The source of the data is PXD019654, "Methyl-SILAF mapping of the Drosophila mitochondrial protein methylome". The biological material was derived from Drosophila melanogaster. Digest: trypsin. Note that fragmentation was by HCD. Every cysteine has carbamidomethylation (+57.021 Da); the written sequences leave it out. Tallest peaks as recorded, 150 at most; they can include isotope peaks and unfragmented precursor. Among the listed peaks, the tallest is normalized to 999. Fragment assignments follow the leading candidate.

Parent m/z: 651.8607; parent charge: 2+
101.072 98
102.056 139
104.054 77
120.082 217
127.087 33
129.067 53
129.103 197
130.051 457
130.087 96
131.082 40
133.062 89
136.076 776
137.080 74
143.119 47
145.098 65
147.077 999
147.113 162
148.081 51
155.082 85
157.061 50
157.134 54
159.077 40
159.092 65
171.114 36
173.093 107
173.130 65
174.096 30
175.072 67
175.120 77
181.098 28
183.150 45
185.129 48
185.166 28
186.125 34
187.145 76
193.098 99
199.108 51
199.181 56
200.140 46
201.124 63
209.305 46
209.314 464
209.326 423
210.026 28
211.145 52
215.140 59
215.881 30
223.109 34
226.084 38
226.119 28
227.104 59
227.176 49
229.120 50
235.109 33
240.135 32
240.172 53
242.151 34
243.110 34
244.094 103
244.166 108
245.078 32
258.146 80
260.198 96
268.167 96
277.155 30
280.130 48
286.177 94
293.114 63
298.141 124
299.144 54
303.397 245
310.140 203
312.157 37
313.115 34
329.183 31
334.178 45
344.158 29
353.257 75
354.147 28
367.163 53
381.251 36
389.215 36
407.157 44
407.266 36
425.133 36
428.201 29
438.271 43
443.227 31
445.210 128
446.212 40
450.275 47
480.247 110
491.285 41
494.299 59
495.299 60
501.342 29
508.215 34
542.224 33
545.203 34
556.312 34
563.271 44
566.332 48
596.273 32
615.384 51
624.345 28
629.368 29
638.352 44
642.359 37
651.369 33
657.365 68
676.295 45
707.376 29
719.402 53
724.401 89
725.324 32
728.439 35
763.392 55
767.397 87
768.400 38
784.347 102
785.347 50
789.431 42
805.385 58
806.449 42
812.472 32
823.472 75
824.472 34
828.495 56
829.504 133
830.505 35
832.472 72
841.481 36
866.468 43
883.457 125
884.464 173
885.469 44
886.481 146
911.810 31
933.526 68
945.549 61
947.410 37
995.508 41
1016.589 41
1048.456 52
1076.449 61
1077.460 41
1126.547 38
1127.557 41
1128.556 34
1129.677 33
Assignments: y1 at 147.077, y2 at 310.140, y3 at 367.163, y4 at 480.247, b2 at 155.082, b3 at 268.167, b4 at 381.251, b5 at 495.299, b6 at 566.332, b8 at 724.401, b9 at 823.472, y1-18 at 129.067, y1-17 at 130.051, y2-17 at 293.114, b8-17 at 707.376, b9-17 at 806.449, a2 at 127.087, a3 at 240.172, a4 at 353.257, int(SAV-18) at 240.135, int(SAV) at 258.146, int(ASAV) at 329.183, int(LGY) at 334.178, int(NASA) at 344.158, int(PLIN) at 438.271, immonium Q at 101.072, immonium Y at 136.076, immonium Y+i at 137.080, y1+i at 148.081, b9+i at 824.472
Leading candidate: GPLINASAVLGYQ
Conf.: high, 99%
Molecular formula: C59H95N15O18
Theoretical neutral mass: 1301.6980 Da
Precursor error: +6.8 ppm
Intensity explained: 33%
Cleavages seen: 10 of 12
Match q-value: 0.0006
Protein: Voltage-dependent anion-selective channel (porin, Q94920)
Protein positions: 134-146
Species: Drosophila melanogaster
Observed mass: 1301.707 Da
Peptide ends: one end was not made by the enzyme